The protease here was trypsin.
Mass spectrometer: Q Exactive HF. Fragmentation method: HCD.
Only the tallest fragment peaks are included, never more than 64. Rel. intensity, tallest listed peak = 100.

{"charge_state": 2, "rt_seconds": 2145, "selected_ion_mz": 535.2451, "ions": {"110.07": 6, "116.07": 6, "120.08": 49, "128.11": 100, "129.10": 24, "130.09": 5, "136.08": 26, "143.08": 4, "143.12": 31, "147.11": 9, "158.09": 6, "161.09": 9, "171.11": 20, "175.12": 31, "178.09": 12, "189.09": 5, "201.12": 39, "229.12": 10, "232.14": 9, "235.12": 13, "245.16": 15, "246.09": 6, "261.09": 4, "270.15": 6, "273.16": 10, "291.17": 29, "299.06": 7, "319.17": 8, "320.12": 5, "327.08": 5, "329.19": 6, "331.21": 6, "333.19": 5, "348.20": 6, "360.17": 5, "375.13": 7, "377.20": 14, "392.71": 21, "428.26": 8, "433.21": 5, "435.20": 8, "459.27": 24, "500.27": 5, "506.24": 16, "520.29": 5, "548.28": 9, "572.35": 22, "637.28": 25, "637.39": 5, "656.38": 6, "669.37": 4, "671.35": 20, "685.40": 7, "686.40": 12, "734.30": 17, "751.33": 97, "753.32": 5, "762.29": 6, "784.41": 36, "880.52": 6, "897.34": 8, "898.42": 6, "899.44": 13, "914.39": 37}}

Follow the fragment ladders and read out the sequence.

The neutral mass is 1068.476 Da for the 2+ precursor at m/z 535.2451.

y ions in order from the C-terminus, measured from water plus a proton (19.018):
y1 175.12: +156.10 = R
y3 377.20: +202.08 = perhaps A + M, or C + V, or T + T (order unknown)
y4 506.24: +129.04 = E
y5 637.28: +131.04 = M
y6 751.33: +114.05 = N
y7 914.39: +163.06 = Y
Intact peptide (MH+) less the final y ion: 155.09 = L/I with the terminal +42.01

b ions: N-terminus first, starting mass one proton (1.007):
b ion 319.17: +318.16 = an unread stretch
b ion 433.21: +114.04 = N

These steps get as far as [+42.0106]-LYNME[202.08 Da]R, leaving the gaps open. Mass does not tell L from I, so L stands for either.

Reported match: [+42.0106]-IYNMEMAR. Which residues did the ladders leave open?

The gap of 202.08 is MA, calculated 202.078.
Calculated mass 1068.473 Da; observed 1068.476 Da.

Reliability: fairly high, 85%
Explained peaks: [(175.12, "y1"), (377.20, "y3"), (506.24, "y4"), (637.28, "y5"), (751.33, "y6"), (914.39, "y7"), (319.17, "b2"), (433.21, "b3"), (158.09, "y1-NH3"), (360.17, "y3-NH3"), (734.30, "y6-NH3"), (128.11, "a1"), (291.17, "a2"), (246.09, "internal-NM"), (261.09, "internal-ME"), (375.13, "internal-NME"), (136.08, "Imm-Y")]